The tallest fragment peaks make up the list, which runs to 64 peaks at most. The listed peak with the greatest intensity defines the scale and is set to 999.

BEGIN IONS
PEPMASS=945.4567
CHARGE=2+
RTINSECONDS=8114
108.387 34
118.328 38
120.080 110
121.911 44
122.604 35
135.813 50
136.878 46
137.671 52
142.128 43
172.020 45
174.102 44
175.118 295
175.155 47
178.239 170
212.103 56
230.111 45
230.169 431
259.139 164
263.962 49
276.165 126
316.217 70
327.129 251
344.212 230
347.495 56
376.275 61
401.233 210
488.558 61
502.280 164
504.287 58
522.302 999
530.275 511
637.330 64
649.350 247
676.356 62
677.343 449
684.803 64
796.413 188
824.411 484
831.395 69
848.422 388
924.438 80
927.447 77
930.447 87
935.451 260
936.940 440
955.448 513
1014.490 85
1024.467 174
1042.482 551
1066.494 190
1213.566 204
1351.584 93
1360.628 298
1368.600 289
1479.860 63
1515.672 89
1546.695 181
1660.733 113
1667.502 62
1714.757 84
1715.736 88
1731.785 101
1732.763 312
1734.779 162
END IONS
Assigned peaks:
- 120.080: imm F
- 175.118: y_1
- 212.103: internal PN
- 230.169: whole tag
- 259.139: y_2-NH3
- 276.165: y_2
- 316.217: a_1
- 327.129: internal PND
- 344.212: b_1
- 401.233: b_2
- 502.280: a_3
- 504.287: y_4-H2O
- 522.302: y_4
- 530.275: b_3
- 637.330: y_5
- 649.350: a_4
- 677.343: b_4
- 796.413: a_5
- 824.411: b_5
- 831.395: y_7-NH3
- 848.422: y_7
- 935.451: y_8
- 936.940: prec-NH3++
- 955.448: b_6
- 1014.490: a_7
- 1024.467: b_7-H2O
- 1042.482: b_7
- 1066.494: y_9
- 1213.566: y_10
- 1351.584: b_10-NH3
- 1360.628: y_11
- 1368.600: b_10
- 1515.672: b_11
- 1546.695: y_13
Putative peptide: (tmt)-NGEFFMSPNDFVTR
Conf.: confident, 99%
Other contenders: none in contention
Monoisotopic mass: 1888.8981 Da; Bond coverage: 12 of 13; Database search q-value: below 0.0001; Residues whose order the peaks leave open: P8-N9

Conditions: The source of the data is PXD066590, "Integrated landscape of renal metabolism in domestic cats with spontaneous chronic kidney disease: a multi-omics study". The sample originates from Felis catus. The sample: material: kidney cortex. Digestion of the proteins employed trypsin. Spectra were acquired on Orbitrap Fusion Lumos.